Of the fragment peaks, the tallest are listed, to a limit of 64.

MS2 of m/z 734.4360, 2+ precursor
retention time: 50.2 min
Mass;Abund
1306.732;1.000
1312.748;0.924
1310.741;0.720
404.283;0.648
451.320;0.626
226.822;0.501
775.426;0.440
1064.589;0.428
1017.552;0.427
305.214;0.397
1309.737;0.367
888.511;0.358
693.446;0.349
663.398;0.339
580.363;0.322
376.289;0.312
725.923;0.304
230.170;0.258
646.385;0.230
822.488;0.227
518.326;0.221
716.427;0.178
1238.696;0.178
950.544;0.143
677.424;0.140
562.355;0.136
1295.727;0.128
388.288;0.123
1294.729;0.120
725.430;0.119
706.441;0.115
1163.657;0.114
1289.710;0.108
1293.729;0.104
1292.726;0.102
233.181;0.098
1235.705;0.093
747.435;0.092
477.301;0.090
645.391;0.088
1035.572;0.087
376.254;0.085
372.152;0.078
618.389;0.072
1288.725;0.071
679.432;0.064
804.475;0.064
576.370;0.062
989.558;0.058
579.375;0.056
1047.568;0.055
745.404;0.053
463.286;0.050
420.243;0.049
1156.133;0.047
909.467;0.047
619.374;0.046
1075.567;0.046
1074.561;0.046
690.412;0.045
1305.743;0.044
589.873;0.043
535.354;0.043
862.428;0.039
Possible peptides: {"(tmtpro)-VNQELEK(tmtpro)": "firm"}
Modified residues: a TMTpro tag on the N-terminus and a TMTpro tag on K7; Theoretical neutral mass: 1466.8590 Da; Precursor error: -1.0 ppm; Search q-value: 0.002; Stretches of unproven order: none
Assigned peaks:
tag ion	305.214
int NQE	372.152
a1	376.289
b1	404.283
y1	451.320
b2	518.326
y2-H2O	562.355
y2	580.363
a3	618.389
b3	646.385
y3	693.446
precursor-H2O²⁺	725.430
precursor-NH3²⁺	725.923
a4	747.435
b4	775.426
y4-H2O	804.475
y4	822.488
b5	888.511
y5	950.544
a6	989.558
b6	1017.552
y6-NH3	1047.568
y6	1064.589

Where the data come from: Cleavage enzyme: trypsin. The measurements were made on Orbitrap Fusion Lumos.